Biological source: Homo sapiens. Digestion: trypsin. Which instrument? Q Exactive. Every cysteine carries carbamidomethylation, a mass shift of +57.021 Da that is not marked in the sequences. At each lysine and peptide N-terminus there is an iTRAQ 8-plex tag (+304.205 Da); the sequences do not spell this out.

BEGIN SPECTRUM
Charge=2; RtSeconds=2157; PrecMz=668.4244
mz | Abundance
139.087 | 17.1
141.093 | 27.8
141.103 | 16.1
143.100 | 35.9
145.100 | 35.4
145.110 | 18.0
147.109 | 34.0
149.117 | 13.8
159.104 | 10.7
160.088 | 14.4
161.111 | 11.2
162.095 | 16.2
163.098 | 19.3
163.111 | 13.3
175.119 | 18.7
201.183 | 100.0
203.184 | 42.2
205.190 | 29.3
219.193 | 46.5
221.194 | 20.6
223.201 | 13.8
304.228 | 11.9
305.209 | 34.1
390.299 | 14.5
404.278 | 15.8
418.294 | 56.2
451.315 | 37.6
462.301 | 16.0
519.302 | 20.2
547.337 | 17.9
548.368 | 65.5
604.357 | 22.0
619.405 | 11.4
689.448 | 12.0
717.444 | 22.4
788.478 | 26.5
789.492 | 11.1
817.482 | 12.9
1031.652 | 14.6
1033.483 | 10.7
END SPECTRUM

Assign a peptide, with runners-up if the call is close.
IEGLAPK, 98%

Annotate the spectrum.
305.209  intact tag
390.299  a1
418.294  b1
451.315  y1
547.337  b2
548.368  y2
604.357  b3
619.405  y3
689.448  a4
717.444  b4
788.478  b5

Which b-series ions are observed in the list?
b1, b2, b3, b4 and b5.

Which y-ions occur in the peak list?
y1, y2 and y3.

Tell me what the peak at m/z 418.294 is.
m/z: 418.294 | Ion: b1 | Description: the first residue (I), charge 1+